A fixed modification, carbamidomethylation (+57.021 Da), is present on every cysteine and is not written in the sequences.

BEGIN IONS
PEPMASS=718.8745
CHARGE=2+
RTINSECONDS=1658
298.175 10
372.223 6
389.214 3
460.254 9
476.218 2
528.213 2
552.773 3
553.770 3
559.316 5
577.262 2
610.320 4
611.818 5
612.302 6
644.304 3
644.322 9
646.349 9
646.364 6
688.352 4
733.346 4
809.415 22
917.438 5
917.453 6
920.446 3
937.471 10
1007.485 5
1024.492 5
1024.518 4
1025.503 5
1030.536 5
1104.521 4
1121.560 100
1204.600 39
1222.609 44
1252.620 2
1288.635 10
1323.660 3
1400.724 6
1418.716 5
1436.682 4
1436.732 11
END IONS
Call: ITTPSQYSVAANGK
Conf.: 99%
Modified residues: none
Error: +2.6 ppm
Backbone bonds with an ion: 10 of 13
From protein: Aminopeptidase N (D1632_13225, A0A3M7L965)
Residues: 190-203
Organism: Chryseobacterium nematophagum
Measured neutral mass: 1435.734 Da
Peak identities: y4 389.214, y5 460.254, y6 559.316, y7 646.349, y8 809.415, y9 937.471, y10 1024.518, y11 1121.560, y12 1222.609, y12 2+ 611.818, y13 1323.660, y9-NH3 920.446, y10-NH3 1007.485, y11-NH3 1104.521, y11-NH3 2+ 552.773, y12-H2O 1204.600, b3-H2O 298.175, b6-H2O 610.320, b10-H2O 1030.536, precursor 1436.732, internal PSQY 476.218

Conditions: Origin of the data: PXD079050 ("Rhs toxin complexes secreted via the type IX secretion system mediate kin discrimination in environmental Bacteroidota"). The sample comes from Chryseobacterium nematophagum. Experimental condition: material: culture supernatant (secreted proteins); genotype: wild type; time: overnight culture; extract: TCA precipitation. The digesting enzyme was trypsin. MS used: timsTOF HT.